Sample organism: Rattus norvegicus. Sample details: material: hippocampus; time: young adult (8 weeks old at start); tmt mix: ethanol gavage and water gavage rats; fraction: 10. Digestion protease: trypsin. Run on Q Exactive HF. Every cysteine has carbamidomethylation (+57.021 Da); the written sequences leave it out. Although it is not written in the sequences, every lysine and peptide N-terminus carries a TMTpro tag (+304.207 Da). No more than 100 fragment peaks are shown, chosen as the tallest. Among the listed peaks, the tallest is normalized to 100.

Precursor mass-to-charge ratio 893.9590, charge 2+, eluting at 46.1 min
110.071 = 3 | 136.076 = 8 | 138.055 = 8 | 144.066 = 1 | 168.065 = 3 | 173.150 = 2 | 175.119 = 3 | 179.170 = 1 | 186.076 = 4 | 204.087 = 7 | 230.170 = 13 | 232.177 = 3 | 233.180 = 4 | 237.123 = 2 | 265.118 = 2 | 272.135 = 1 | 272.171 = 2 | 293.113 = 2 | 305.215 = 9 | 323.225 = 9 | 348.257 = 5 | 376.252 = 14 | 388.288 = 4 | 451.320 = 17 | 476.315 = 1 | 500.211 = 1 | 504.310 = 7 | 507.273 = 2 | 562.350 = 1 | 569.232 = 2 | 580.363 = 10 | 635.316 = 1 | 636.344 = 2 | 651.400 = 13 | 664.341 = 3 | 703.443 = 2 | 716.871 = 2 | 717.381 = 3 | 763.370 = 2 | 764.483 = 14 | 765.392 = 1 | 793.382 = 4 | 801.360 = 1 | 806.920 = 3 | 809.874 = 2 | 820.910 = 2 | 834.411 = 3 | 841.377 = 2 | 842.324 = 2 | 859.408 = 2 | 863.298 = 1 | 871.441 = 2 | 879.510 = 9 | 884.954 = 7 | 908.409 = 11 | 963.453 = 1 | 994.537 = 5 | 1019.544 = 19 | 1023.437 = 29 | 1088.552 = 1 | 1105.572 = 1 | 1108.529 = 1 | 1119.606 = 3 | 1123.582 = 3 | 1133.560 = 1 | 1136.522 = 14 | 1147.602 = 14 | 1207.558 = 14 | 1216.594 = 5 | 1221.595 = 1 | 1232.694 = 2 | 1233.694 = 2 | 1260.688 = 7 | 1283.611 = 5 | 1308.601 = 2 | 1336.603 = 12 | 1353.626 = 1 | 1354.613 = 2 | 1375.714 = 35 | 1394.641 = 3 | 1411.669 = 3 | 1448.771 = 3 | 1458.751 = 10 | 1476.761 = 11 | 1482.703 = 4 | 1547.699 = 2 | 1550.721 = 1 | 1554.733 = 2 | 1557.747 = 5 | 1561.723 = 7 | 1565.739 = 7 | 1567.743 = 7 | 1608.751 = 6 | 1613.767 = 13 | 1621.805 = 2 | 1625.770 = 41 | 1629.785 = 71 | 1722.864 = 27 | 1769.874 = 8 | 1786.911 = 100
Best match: AQCEDDLAEK
Match probability: 99%
Modified residues: only the fixed ones; Mass error: -1.7 ppm; Cleavages seen: 9 of 9; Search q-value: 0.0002; Stretches of unproven order: none
Interpreted peaks: 305.22 = intact tag, 348.26 = a1, 376.25 = b1, 451.32 = y1, 476.32 = a2, 504.31 = b2, 562.35 = y2-H2O, 580.36 = y2, 636.34 = a3, 651.40 = y3, 664.34 = b3, 764.48 = y4, 765.39 = a4, 793.38 = b4, 879.51 = y5, 884.95 = precursor-H2O 2+, 908.41 = b5, 994.54 = y6, 1023.44 = b6, 1105.57 = y7-H2O, 1108.53 = a7, 1123.58 = y7, 1136.52 = b7, 1207.56 = b8, 1283.61 = y8, 1308.60 = a9, 1336.60 = b9, 1394.64 = y9-NH3, 1411.67 = y9, 1786.91 = precursor